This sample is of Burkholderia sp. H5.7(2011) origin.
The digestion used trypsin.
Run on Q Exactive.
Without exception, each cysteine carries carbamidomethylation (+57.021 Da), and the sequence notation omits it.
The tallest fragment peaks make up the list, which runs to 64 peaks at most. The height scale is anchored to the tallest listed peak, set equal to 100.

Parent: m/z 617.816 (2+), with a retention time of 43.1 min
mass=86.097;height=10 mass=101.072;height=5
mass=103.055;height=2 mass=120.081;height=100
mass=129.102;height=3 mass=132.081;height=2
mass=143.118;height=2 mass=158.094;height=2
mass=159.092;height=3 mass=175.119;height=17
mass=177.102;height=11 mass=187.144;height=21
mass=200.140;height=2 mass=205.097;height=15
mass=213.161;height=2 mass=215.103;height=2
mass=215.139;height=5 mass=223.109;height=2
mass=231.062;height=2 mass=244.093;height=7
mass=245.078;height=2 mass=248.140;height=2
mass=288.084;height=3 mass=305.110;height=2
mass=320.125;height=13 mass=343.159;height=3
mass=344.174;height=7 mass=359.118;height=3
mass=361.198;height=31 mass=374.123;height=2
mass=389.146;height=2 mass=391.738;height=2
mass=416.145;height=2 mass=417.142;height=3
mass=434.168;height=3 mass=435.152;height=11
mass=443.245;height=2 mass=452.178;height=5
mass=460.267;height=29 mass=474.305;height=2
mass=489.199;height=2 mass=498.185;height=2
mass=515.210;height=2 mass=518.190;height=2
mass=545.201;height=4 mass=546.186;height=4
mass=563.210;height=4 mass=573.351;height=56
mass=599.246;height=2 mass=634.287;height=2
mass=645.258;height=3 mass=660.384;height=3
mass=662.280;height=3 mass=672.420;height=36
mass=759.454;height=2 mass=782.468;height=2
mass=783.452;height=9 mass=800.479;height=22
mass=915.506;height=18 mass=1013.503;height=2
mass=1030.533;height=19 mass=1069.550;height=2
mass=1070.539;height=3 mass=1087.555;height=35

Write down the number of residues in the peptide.
10 residues in total.

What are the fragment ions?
{"86.10": "L/I immonium", "101.07": "Q immonium", "120.08": "F immonium", "158.09": "y1-NH3", "159.09": "W immonium", "175.12": "y1", "177.10": "a2", "205.10": "b2", "213.16": "VL internal", "231.06": "DD internal", "244.09": "DQ internal", "288.08": "GDD internal", "320.13": "b3", "344.17": "y2-NH3", "359.12": "DDQ internal", "361.20": "y2", "416.15": "GDDQ internal", "417.14": "b4-H2O", "435.15": "b4", "443.25": "y3-NH3", "460.27": "y3", "545.20": "b5-H2O", "546.19": "b5-NH3", "563.21": "b5", "573.35": "y4", "634.29": "a6", "645.26": "b6-NH3", "662.28": "b6", "672.42": "y5", "783.45": "y6-NH3", "800.48": "y6", "915.51": "y7", "1013.50": "y8-NH3", "1030.53": "y8", "1069.55": "y9-H2O", "1087.56": "y9"}

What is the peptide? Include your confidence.
1. FGDDQVLVWR, probability 99%

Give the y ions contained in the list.
y1, y2, y3, y4, y5, y6, y7, y8 and y9.

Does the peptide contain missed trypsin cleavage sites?
Missed cleavages: none.

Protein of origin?
2,3-bisphosphoglycerate-dependent phosphoglycerate mutase (gpmA, A0A0J5WZM1, Burkholderia cepacia), residues 105 to 114.